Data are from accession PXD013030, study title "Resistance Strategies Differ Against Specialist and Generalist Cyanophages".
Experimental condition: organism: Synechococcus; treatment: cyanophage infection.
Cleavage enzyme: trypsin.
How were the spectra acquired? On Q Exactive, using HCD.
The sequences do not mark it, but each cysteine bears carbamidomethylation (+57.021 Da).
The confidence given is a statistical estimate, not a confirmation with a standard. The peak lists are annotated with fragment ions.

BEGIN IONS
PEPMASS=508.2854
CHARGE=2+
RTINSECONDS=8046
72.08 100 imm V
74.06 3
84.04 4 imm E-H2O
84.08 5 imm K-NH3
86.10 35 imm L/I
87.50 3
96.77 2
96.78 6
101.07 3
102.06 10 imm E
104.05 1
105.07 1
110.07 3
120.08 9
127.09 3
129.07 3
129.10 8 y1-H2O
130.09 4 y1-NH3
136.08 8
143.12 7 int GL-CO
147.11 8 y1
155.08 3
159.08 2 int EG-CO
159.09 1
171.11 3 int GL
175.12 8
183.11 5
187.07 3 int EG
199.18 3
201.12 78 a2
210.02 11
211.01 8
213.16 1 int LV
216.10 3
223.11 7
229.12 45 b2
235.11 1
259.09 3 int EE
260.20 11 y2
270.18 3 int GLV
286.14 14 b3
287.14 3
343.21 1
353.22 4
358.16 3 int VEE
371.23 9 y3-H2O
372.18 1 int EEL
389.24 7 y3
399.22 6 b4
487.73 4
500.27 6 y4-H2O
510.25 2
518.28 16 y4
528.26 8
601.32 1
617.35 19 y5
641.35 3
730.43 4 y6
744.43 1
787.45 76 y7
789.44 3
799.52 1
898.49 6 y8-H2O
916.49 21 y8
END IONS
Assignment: VEGLVEELK - high
Modifications: none
Elemental formula: C45H78N10O16
Cleavages seen: 8 of 8
Residues whose order the peaks leave open: none